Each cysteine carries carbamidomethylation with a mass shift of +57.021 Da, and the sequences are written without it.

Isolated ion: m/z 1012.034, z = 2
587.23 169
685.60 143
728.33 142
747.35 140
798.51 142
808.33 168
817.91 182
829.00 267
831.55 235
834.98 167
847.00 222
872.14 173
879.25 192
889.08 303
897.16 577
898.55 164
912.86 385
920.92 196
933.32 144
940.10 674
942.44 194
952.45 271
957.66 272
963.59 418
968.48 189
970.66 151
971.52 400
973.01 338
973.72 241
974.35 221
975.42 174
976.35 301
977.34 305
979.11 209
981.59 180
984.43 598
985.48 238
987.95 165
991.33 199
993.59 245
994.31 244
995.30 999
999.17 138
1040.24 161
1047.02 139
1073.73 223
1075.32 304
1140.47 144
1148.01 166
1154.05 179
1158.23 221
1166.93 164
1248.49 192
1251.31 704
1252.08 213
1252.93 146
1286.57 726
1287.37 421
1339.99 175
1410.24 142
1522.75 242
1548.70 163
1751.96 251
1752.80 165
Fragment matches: y7 (798.51), y17^2 (976.35), y10 (1140.47), y13 (1522.75), b14-NH3 (1548.70), b16 (1751.96), b16 isotope (1752.80)
Possible sequences:
- ASDLNPVWNEVLNLSVPR 0.90
Modified residues: none
Molecular formula: C90H143N25O28
Bonds covered: 5 of 17
Order not fixed by the main ion series: S2-N5, P6-W8, N9-V11, L12-V16, P17-R18

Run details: Proteins were digested with trypsin. Fragmented using CID. Fragment masses are of low resolution, good to about 0.5 m/z.